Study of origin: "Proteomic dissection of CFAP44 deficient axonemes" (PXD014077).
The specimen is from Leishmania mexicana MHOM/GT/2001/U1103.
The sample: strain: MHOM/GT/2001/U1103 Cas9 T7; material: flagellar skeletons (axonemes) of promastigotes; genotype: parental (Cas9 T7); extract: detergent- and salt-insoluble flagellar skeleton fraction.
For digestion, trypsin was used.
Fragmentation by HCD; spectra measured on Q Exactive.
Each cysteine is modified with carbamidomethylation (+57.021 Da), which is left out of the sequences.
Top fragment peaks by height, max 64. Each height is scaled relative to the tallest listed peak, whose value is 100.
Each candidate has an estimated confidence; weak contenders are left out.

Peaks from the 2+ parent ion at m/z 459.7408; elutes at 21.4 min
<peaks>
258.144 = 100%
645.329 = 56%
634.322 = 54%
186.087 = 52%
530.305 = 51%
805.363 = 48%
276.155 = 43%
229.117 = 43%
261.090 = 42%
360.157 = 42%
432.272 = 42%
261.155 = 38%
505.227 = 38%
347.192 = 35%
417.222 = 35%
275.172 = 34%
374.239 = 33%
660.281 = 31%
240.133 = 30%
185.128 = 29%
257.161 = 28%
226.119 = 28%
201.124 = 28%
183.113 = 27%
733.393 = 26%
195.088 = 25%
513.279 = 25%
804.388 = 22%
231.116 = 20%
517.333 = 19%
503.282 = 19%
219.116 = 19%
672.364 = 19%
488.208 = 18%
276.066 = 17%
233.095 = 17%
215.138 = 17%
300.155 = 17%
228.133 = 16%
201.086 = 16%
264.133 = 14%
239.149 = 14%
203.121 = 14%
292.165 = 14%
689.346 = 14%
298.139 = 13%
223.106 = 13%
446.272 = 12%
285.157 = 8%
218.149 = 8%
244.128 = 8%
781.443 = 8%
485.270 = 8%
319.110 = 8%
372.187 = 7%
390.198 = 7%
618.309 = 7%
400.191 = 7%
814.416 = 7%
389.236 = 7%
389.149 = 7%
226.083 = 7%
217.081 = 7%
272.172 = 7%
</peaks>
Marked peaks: 275.172 -> y2, 374.239 -> y3, 503.282 -> y4, 634.322 -> y5, 733.393 -> y6, 186.087 -> b2, 285.157 -> b3, 258.144 -> y2-NH3, 485.270 -> y4-H2O, 257.161 -> a3, 360.157 -> internal-VME
Proposed peptide: NAVMEVQK
ID confidence: 0.99
Calculated mass: 917.4641 Da
Explained intensity: 27%
Backbone bonds with an ion: 5 of 7
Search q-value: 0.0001
Taxon: Leishmania mexicana
Precursor neutral mass: 917.467 Da
Order taken from the database: N1-A2, Q7-K8